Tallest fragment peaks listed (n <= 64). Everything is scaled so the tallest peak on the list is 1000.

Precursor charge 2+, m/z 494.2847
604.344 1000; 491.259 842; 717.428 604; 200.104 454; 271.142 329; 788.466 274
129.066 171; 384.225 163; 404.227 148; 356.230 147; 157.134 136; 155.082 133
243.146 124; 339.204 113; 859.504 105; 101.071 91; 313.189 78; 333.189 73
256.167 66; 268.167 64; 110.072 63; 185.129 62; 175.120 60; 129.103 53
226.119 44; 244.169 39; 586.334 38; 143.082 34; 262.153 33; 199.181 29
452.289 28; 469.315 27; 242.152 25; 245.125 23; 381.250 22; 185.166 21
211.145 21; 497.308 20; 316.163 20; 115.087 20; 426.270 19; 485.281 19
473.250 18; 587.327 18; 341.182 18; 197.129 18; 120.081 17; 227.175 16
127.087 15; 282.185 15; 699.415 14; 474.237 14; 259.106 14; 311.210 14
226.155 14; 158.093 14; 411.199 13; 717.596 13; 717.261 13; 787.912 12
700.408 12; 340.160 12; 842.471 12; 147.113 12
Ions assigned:
| m/z | ion |
|---|---|
| 175.120 | y1 +R |
| 262.153 | y2 +S |
| 333.189 | y3 +A |
| 404.227 | y4 +A |
| 491.259 | y5 +S |
| 604.344 | y6 +L |
| 717.428 | y7 +L |
| 788.466 | y8 +A |
| 859.504 | y9 +A |
| 129.066 | b2 +GA |
| 200.104 | b3 +A |
| 271.142 | b4 +A |
| 384.225 | b5 +L |
| 497.308 | b6 +L |
| 158.093 | y1-NH3 |
| 245.125 | y2-NH3 |
| 316.163 | y3-NH3 |
| 473.250 | y5-H2O |
| 474.237 | y5-NH3 |
| 586.334 | y6-H2O |
| 699.415 | y7-H2O |
| 700.408 | y7-NH3 |
| 842.471 | y9-NH3 |
| 101.071 | a2 |
| 243.146 | a4 |
| 356.230 | a5 |
| 469.315 | a6 |
| 485.281 | prec-H2O^2 |
| 115.087 | int(AA-CO) |
| 143.082 | int(AA) |
| 157.134 | int(AL-CO) |
| 185.129 | int(AL) |
| 199.181 | int(LL-CO) |
| 227.175 | int(LL) |
| 256.167 | int(AAL) |
Best candidate: GAAALLSAASR
ID confidence: 99%
Formula: C41H74N14O14 | Monoisotopic mass: 986.5509 Da | Mass error: +4.0 ppm | Cleavages seen: 9 of 10 | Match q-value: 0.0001 | Source protein: Probable nitronate monooxygenase (SAMN02745219_01236, A0A1M6EL38) | Position in protein: 281-291

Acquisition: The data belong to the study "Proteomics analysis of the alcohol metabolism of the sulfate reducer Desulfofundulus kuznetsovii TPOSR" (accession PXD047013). The sample under study is from Desulfofundulus sp. TPOSR. Recorded for this sample: strain: TPOSR (DSM 110707); genome: GCF_011393055.1; material: cells; treatment: lactate (20 mM) as electron donor; time: mid-exponential phase. The proteins had been digested by trypsin. How were the spectra acquired? On Orbitrap Exploris 480, using HCD.